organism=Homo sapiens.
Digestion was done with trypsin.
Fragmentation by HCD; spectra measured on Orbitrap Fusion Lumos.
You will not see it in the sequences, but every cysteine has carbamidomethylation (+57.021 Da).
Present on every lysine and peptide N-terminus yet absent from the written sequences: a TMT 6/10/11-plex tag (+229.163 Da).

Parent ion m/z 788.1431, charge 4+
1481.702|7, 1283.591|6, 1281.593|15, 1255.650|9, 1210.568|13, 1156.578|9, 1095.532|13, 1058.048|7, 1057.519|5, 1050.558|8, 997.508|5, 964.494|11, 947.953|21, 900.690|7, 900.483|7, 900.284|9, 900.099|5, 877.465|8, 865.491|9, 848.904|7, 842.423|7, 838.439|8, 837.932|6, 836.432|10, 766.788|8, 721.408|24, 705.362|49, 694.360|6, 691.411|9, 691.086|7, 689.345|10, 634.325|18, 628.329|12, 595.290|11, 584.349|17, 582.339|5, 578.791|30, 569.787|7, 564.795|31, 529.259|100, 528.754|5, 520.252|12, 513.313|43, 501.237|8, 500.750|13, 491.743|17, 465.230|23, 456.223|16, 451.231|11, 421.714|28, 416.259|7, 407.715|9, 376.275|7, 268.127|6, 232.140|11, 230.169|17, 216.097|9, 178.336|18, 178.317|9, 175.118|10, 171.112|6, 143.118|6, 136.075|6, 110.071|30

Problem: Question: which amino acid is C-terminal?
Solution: R, that is, arginine.

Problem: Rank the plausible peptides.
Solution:
1. MCLAHSAGVVPTSQSLADMQDHAPAIGR: very strong, 99%

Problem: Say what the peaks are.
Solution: imm(H) (110.071); internal IG-CO (143.118); internal IG (171.112); y(1) (175.118); internal SQ (216.097); intact tag (230.169); y(2) (232.140); y(4) (416.259); b(5)++ (421.714); b(6)-H2O++ (456.223); b(6)++ (465.230); b(7)-H2O++ (491.743); b(7)++ (500.750); y(5) (513.313); b(8)-H2O++ (520.252); b(8)++ (529.259); b(9)-H2O++ (569.787); b(9)++ (578.791); y(6) (584.349); b(10)++ (628.329); b(3) (634.325); b(4) (705.362); y(7) (721.408); y(8) (836.432); b(5) (842.423); y(16)++ (848.904); y(18)++ (947.953); y(9) (964.494); b(8) (1057.519); y(10) (1095.532); b(9) (1156.578); y(11) (1210.568); b(10) (1255.650); y(12) (1281.593); b(22)++ (1283.591); y(14) (1481.702)

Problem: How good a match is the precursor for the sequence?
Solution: theoretical_mz=788.1428; error=+0.4 ppm.

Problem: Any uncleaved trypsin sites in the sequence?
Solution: It has none.

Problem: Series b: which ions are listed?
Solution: b3, b4, b5, b6, b7, b8, b9, b10 and b22.

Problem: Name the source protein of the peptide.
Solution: Proteasome adapter and scaffold protein ECM29 (ECPAS, Q5VYK3), residues 601 to 628.